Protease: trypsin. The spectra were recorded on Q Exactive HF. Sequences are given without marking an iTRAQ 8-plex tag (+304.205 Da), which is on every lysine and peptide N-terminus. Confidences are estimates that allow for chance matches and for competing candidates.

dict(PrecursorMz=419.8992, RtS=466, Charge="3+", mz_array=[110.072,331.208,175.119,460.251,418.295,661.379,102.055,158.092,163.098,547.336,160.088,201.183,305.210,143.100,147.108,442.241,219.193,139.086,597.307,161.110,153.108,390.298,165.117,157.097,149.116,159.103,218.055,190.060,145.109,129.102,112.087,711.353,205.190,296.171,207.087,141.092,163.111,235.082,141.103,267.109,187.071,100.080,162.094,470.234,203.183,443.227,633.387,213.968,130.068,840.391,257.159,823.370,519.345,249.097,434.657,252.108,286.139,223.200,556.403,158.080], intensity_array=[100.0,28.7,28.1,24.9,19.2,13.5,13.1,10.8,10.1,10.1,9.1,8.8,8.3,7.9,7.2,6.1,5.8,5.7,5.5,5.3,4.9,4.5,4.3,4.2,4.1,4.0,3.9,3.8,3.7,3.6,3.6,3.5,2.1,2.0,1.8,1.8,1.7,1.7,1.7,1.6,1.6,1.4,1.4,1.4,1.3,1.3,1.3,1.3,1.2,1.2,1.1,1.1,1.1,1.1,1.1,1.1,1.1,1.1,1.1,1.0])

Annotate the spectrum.
y1 +R at 175.119, y3 +GV at 331.208, y4 +E at 460.251, y5 +H at 597.307, y6 +N at 711.353, y7 +E at 840.391, b1 +L at 418.295, b2 +E at 547.336, b3 +N at 661.379, y1-NH3 at 158.092, y2-NH3 at 257.159, y4-H2O at 442.241, y4-NH3 at 443.227, y7-NH3 at 823.370, a1 at 390.298, a2 at 519.345, a3 at 633.387, int GV-CO at 129.102, int GV at 157.097, int EG at 187.071, int HE-H2O at 249.097, int NH at 252.108, int HE at 267.109, int EGV at 286.139, imm(E) at 102.055, imm(H) at 110.072, imm(R-NH3) at 112.087, whole tag at 305.210

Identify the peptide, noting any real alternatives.
LENHEGVR (0.99)

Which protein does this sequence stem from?
Pyruvate kinase (A0A3Q1FHT2), residues 272 to 279 (not unique: other genes encoding it, 2).

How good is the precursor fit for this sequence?
Calculated m/z: 419.8999; error: -1.8 ppm.

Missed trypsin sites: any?
No.